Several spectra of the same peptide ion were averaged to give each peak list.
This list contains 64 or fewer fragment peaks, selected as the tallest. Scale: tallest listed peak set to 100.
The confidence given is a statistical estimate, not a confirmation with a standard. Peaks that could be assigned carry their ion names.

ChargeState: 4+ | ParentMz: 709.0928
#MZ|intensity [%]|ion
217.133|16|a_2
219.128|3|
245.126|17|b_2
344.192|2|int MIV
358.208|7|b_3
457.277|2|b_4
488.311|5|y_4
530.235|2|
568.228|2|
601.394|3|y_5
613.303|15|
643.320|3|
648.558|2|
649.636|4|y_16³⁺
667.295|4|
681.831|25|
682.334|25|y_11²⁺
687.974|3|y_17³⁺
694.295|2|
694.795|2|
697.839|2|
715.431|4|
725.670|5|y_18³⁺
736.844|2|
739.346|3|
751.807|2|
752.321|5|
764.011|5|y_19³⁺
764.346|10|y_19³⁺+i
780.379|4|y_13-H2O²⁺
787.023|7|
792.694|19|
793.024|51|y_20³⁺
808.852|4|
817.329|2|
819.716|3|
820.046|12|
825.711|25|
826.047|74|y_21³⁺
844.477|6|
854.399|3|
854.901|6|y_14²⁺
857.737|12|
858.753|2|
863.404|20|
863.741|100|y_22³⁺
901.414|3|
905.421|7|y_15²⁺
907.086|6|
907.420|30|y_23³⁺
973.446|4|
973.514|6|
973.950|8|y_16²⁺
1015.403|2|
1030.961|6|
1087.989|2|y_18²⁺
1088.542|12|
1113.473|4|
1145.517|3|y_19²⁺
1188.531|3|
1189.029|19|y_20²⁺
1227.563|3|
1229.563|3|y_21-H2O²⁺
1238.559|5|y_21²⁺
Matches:
1) LMIVSDLDHTMVDHHDEEN(deam)LSLLR (confidence 99%)
PTMs: deamidation on N19
Elemental formula: C120H193N33O42S2
Protein's organism: Zea mays
Order not fixed by the main ion series: M11-D13, H14-N19, S21-R24

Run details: The sample was sourced from Zea mays. Note that fragmentation was by CID.